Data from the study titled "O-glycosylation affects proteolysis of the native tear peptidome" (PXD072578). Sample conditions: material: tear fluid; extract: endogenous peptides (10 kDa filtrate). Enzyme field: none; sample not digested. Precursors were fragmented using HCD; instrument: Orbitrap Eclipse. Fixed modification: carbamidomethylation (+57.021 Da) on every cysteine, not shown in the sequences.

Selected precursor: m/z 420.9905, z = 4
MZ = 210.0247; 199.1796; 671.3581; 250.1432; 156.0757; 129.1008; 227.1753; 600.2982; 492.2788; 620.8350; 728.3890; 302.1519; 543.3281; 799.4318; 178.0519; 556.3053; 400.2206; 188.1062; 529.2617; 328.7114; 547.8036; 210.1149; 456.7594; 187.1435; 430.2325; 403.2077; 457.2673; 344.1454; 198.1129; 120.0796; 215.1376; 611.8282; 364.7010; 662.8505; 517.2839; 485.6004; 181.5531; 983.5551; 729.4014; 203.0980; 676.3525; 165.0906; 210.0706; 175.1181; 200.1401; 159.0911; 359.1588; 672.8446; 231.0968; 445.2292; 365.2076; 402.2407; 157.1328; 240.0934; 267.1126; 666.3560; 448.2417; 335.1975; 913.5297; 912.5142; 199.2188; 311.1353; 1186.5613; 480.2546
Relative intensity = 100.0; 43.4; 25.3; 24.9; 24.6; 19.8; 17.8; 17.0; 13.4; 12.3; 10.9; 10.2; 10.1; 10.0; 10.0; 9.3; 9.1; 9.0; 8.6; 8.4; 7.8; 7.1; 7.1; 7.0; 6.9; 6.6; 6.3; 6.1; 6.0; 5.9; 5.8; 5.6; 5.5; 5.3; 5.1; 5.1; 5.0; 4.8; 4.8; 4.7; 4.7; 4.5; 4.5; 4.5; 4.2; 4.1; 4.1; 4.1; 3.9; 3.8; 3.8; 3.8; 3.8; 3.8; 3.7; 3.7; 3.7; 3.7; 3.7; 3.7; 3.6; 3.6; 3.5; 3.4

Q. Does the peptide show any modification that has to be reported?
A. No, none to report.

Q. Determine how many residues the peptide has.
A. 16 residues long.

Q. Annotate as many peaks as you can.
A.
- 156.0757: y1
- 199.1796: a2
- 200.1401: int. AK
- 227.1753: b2
- 344.1454: y3
- 359.1588: int. TEQ
- 364.7010: y7(2+)
- 400.2206: y8(2+)
- 448.2417: y9-NH3(2+)
- 456.7594: y9(2+)
- 457.2673: int. LLTE
- 485.6004: y14(3+)
- 492.2788: y10(2+)
- 529.2617: y5
- 547.8036: y11-NH3(2+)
- 556.3053: y11(2+)
- 600.2982: y6
- 611.8282: y12-H2O(2+)
- 620.8350: y12(2+)
- 662.8505: y13-NH3(2+)
- 671.3581: y13(2+)
- 728.3890: y7
- 799.4318: y8
- 912.5142: y9
- 983.5551: y10

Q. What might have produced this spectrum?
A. ILLTEQALAKAGKGMH
Est. probability: 0.99
Could also be: -